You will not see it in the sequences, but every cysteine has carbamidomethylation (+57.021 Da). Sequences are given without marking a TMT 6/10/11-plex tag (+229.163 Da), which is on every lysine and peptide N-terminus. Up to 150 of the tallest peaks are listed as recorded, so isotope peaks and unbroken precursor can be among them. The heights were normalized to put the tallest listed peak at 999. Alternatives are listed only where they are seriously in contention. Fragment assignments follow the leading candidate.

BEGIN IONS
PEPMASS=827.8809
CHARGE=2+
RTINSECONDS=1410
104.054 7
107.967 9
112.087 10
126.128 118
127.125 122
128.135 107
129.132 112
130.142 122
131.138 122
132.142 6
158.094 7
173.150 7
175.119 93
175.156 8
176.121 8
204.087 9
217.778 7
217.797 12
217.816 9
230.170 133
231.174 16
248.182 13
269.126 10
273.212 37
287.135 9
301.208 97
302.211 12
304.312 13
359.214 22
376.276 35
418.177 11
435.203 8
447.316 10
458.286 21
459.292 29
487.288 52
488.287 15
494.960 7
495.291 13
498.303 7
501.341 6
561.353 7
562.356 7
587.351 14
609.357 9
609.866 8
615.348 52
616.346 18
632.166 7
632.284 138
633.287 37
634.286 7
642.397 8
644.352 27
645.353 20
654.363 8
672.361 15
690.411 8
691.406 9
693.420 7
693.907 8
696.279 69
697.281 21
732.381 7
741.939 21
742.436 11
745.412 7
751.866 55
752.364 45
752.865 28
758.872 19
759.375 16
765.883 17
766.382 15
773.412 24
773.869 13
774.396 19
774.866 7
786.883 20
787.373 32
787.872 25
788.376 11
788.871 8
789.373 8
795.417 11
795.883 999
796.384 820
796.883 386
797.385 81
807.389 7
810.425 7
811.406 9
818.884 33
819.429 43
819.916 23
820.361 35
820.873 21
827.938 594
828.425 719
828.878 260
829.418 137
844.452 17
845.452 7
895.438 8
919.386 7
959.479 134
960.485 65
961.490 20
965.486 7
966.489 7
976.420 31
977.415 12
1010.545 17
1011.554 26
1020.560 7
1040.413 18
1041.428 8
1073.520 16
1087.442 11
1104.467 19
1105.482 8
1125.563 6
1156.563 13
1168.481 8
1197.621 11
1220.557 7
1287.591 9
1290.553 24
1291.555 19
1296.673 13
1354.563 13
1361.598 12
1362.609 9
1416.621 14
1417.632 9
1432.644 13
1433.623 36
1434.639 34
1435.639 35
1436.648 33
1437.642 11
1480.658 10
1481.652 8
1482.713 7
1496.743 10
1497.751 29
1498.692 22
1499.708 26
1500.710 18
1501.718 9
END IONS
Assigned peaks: 104.054 [immonium M]; 112.087 [immonium R-NH3]; 126.128 [reporter]; 127.125 [reporter]; 128.135 [reporter]; 129.132 [reporter]; 130.142 [reporter]; 131.138 [reporter]; 132.142 [reporter 13C]; 158.094 [y1-NH3+]; 175.119 [y1+]; 176.121 [y1+ 13C]; 230.170 [cleaved tag]; 231.174 [cleaved tag 13C]; 273.212 [a1+]; 287.135 [y2-NH3+]; 301.208 [b1+]; 302.211 [b1+ 13C]; 418.177 [y3-NH3+]; 435.203 [y3+]; 459.292 [a2+]; 487.288 [b2+]; 488.287 [b2+ 13C]; 587.351 [a3+]; 615.348 [b3+]; 616.346 [b3+ 13C]; 632.284 [y6-CH4SO+]; 633.287 [y6-CH4SO+ 13C]; 634.286 [y6-CH4SO+ 13C2]; 654.363 [b4-H2O+]; 672.361 [b4+]; 696.279 [y6+]; 697.281 [y6+ 13C]; 773.412 [b5+]; 795.883 [prec-CH4SO++]; 796.384 [prec-CH4SO++ 13C]; 796.883 [prec-CH4SO++ 13C2]; 797.385 [prec-CH4SO++ 13C3]; 844.452 [b6+]; 845.452 [b6+ 13C]; 959.479 [b7+]; 960.485 [b7+ 13C]; 961.490 [b7+ 13C2]; 976.420 [y10-CH4SO+]; 977.415 [y10-CH4SO+ 13C]; 1040.413 [y10+]; 1073.520 [b9+]; 1156.563 [b10-CH4SO+]; 1168.481 [y11+]; 1220.557 [b10+]; 1287.591 [b11-CH4SO+]; 1290.553 [y12-CH4SO+]; 1291.555 [y12-CH4SO+ 13C]; 1354.563 [y12+]
Sequence: AWQGTADGGM[Oxidation]MER, probability 75%; else AWQGTADGGMM[Oxidation]ER, probability 20%
Source protein: Scaffold attachment factor B1 (Safb, O88453); Position in protein: 856-868; Protein's organism: Rattus norvegicus

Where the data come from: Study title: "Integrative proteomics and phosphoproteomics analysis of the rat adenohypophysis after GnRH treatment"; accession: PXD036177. Sample from Rattus norvegicus. Recorded for this sample: material: adenohypophysis; multiplexed conditions: negative control and GnRH (gonadorelin) treated. Protease for the digest: trypsin. Recorded with HCD fragmentation (instrument: Q Exactive HF).